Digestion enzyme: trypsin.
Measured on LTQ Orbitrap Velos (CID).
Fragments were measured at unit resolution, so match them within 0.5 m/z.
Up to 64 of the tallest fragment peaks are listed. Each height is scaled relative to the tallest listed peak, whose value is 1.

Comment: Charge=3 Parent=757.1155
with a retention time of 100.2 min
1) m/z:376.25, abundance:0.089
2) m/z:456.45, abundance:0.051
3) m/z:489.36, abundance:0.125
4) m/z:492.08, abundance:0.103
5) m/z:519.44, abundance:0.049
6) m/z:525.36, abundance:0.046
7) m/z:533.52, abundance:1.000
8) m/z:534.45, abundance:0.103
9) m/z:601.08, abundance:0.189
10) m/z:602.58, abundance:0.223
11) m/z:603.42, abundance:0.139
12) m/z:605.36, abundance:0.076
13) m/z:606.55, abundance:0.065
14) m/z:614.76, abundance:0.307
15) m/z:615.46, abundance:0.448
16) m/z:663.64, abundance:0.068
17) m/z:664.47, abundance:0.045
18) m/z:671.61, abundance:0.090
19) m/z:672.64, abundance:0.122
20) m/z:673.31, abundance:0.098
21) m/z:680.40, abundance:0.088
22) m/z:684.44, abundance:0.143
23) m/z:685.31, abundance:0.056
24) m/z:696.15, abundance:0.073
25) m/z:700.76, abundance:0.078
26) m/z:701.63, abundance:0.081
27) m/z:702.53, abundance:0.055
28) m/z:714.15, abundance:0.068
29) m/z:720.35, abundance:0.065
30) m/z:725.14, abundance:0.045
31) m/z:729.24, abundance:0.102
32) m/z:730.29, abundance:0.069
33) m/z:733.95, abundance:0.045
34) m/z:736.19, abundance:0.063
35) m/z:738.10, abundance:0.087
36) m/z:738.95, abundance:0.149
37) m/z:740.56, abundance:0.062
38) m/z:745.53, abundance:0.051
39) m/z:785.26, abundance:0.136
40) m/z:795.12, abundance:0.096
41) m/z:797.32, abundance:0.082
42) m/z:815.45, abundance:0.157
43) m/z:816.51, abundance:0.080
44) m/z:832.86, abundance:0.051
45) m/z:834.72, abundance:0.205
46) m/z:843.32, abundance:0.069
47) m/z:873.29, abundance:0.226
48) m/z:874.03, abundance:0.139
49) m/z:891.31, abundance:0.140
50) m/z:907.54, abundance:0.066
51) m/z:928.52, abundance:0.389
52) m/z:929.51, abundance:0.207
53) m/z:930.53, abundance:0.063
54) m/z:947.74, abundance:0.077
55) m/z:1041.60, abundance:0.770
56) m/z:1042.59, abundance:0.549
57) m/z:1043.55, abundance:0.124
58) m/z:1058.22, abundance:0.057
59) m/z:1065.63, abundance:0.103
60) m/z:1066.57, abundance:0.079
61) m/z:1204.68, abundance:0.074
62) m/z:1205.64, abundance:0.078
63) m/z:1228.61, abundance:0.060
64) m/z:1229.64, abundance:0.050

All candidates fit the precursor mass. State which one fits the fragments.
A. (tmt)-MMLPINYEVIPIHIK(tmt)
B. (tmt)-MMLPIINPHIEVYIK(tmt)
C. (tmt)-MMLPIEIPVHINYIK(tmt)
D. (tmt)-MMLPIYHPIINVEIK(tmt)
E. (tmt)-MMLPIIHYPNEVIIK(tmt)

E. The number of matched b and y ions is 10 for A, 13 for B, 12 for C, 12 for D and 23 for E.

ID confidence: 99%
Peak identities: y1 = 376.25, y2 = 489.36, b2 = 492.08, b7²⁺ = 533.52, b3 = 605.36, b8²⁺ = 614.76, y9²⁺ = 671.61, y4-NH3 or b4-H2O = 684.44, y4 = 701.63, b10²⁺ = 720.35, b11²⁺ = 785.26, b5 = 815.45, b5 13C = 816.51, b12²⁺ = 834.72, b13²⁺ = 891.31, b6 = 928.52, b6 13C = 929.51, b14²⁺ = 947.74, y7 = 1041.60, y7 13C = 1042.59, b7 = 1065.63, b7 13C = 1066.57, y8 = 1204.68, b8 = 1228.61, b8 13C = 1229.64